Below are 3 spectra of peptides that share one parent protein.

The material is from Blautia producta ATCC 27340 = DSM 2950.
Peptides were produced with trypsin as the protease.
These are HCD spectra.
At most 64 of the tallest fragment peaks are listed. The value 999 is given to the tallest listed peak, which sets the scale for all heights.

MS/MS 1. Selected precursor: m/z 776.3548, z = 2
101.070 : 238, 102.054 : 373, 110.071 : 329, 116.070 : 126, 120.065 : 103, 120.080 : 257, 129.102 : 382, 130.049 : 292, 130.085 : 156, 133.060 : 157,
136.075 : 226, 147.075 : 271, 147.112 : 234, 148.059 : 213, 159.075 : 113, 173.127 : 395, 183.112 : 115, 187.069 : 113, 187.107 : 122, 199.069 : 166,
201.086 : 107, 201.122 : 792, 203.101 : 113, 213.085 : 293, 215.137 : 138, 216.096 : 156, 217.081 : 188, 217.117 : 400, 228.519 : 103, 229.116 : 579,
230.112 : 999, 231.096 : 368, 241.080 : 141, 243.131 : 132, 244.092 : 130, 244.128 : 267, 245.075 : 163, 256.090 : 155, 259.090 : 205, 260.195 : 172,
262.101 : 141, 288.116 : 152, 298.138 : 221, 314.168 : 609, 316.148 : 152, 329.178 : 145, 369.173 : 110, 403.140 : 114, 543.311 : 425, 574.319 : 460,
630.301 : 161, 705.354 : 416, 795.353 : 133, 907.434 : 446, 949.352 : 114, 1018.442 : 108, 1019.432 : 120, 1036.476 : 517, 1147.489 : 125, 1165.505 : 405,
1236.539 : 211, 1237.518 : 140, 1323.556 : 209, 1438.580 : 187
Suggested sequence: LDSAEEMAMGQEIK - 99%
Annotated peaks: 101.07 imm. Q, 102.05 imm. E, 129.10 y1-H2O, 130.09 y1-NH3, 147.11 y1, 201.12 a2, 229.12 b2, 260.20 y2, 288.12 int(SAE), 298.14 b3-H2O, 316.15 b3, 369.17 b4-H2O, 403.14 int(DSAE), 574.32 y5, 705.35 y6, 907.43 y8, 1019.43 y9-NH3, 1036.48 y9, 1147.49 y10-H2O, 1165.51 y10, 1236.54 y11

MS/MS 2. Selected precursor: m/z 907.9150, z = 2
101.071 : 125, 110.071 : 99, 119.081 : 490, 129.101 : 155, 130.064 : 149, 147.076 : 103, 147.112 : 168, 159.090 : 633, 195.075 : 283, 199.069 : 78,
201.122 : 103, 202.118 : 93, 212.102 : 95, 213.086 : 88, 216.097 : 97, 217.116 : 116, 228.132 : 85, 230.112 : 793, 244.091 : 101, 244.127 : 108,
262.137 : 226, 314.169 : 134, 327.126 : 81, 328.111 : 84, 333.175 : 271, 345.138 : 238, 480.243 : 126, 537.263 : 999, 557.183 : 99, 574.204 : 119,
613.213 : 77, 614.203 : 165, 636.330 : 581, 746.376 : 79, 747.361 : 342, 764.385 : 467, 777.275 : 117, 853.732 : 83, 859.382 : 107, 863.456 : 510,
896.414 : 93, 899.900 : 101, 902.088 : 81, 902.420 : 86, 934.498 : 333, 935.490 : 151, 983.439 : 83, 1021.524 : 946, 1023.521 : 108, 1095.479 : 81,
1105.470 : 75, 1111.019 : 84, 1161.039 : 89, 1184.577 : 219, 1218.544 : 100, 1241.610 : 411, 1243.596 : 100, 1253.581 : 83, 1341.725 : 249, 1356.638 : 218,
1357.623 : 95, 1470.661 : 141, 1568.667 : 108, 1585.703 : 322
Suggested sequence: TQDNDGYSAVQVGFADK - 99%
Annotated peaks: 101.07 imm. Q, 129.10 y1-H2O, 147.11 y1, 202.12 a2, 212.10 b2-H2O, 213.09 b2-NH3, 216.10 int(QD-CO), 228.13 int(VQ), 230.11 b2, 244.09 int(QD), 244.13 y2-H2O, 262.14 y2, 327.13 b3-H2O, 328.11 b3-NH3, 333.18 y3, 345.14 b3, 480.24 y4, 537.26 y5, 557.18 b5-NH3, 574.20 b5, 613.21 b6-H2O, 614.20 b6-NH3, 636.33 y6, 746.38 y7-H2O, 747.36 y7-NH3, 764.39 y7, 863.46 y8, 934.50 y9, 1021.52 y10, 1184.58 y11, 1241.61 y12, 1356.64 y13, 1470.66 y14, 1568.67 y15-NH3, 1585.70 y15

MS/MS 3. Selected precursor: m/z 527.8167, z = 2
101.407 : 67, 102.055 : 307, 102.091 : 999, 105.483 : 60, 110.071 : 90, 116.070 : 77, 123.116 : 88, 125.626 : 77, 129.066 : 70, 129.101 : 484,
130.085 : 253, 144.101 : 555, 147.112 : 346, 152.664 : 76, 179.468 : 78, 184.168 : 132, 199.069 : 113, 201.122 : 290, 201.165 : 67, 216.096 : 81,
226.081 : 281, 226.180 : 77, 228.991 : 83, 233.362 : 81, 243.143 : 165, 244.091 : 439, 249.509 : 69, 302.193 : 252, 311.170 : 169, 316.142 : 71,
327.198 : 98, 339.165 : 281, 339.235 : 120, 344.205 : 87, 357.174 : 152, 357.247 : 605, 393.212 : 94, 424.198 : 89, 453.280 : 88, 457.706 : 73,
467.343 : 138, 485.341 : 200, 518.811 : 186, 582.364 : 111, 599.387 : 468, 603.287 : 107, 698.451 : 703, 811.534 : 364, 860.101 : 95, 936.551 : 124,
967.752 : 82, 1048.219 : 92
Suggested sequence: ENLVNKPLK - 99%
Annotated peaks: 102.06 a1, 129.10 y1-H2O, 130.09 y1-NH3, 147.11 y1, 216.10 a2, 226.08 b2-H2O, 243.14 int(NK), 244.09 b2, 327.20 int(NLV), 339.17 b3-H2O, 339.24 y3-H2O, 357.17 b3, 357.25 y3, 453.28 int(NKPL), 485.34 y4, 518.81 precursor-H2O^2, 599.39 y5, 698.45 y6, 811.53 y7

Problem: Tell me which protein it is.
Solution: Large ribosomal subunit protein uL3 (rplC, A0ABX6JBR1).

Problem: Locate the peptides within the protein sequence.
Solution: TQDNDGYSAVQVGFADK (40-56), ENLVNKPLK (58-66), LDSAEEMAMGQEIK (85-98).

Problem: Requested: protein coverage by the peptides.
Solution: 19% (40 of 211 residues).